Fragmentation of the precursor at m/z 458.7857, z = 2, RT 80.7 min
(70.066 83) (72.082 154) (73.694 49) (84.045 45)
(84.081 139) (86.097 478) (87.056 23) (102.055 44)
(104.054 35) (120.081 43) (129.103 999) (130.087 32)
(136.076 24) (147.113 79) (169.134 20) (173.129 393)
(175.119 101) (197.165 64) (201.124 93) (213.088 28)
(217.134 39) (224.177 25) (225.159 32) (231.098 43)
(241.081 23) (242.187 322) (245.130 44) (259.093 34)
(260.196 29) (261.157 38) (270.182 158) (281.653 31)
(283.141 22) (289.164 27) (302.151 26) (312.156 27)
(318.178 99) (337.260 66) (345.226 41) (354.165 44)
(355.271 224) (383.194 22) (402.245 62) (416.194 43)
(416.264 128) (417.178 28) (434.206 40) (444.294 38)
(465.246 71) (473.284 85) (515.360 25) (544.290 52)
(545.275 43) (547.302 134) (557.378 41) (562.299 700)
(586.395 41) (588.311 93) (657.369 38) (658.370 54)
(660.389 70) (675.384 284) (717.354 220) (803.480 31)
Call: LKIPFGNK [99%]
Modified residues: none
Elemental formula: C44H73N11O10
Calculated mass: 915.5542 Da
Precursor mass error: +2.9 ppm
Bonds covered: 7 of 7
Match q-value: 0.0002
Order taken from the database: none
Fragment annotation: y1-H2O 129.103 | y5 562.299 | imm L/I 86.097 | b2 242.187 | y6 675.384 | b3 355.271 | imm K-NH3 84.081 | y3 318.178 | imm P 70.066 | y1 147.113 | y4 465.246 | b3-H2O 337.260 | y7²⁺ 402.245 | PF internal 245.130 | PFGN internal 416.194 | y5-NH3 545.275 | imm F 120.081 | PF-CO internal 217.134 | y2 261.157 | y1-NH3 130.087 | b2-NH3 225.159 | y7 803.480 | y5²⁺ 281.653 | PFG internal 302.151 | b2-H2O 224.177 | imm N 87.056
Probably co-isolated: EELMAAVR [z=2] - y1 175.119 | b2 259.093 | y3 345.226 | y4 416.264 | y5 547.302 | y6 660.389

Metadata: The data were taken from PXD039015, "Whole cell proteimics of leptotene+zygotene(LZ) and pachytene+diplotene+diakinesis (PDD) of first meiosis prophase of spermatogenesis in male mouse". This one is from Mus musculus. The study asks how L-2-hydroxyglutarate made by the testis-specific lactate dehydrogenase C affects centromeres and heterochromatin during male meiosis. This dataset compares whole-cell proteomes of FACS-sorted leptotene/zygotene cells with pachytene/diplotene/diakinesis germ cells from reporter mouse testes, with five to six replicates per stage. Proteolysis: trypsin. Instrument: Q Exactive Plus, HCD.